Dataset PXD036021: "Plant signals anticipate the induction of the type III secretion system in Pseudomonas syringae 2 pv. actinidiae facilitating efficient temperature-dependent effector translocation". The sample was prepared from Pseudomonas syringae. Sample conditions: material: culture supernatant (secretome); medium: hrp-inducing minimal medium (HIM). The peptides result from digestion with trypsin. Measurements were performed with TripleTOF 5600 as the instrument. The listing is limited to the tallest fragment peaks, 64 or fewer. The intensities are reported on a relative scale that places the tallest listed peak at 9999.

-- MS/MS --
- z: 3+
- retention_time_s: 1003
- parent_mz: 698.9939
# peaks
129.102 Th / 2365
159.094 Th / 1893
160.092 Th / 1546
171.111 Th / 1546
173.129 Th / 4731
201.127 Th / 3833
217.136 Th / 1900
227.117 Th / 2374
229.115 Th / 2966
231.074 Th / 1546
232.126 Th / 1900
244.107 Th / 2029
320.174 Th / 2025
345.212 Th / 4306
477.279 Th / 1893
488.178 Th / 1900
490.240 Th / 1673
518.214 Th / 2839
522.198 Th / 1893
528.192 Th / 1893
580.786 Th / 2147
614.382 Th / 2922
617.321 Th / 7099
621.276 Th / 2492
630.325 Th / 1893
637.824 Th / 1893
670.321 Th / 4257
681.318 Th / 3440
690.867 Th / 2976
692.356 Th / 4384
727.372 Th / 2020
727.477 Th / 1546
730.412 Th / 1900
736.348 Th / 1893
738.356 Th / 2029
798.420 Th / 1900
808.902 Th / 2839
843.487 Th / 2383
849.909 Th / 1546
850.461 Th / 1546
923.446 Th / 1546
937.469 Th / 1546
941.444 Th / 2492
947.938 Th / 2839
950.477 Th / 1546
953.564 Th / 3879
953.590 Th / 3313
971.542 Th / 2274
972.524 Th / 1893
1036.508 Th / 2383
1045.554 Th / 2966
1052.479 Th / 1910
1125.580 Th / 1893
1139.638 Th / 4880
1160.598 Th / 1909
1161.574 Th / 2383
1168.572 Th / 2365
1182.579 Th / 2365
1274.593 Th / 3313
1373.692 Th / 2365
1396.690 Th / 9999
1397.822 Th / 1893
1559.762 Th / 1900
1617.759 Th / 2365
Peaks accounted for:
617.32 y5
730.41 y6
843.49 y7
1045.55 y9
1160.60 y10
580.79 y10++
1274.59 y11
637.82 y11++
1373.69 y12
1559.76 y13
808.90 y14++
947.94 y16++
201.13 b2
173.13 a2
522.20 int(YDGW)
159.09 immonium W
Peptide: SIYDGWVNDSDLIGTHFR
Conf.: very likely, 90%
Monoisotopic mass: 2093.9807 Da
Precursor mass error: -9.9 ppm
Cleavages seen: 10 of 17
Observed mass: 2093.960 Da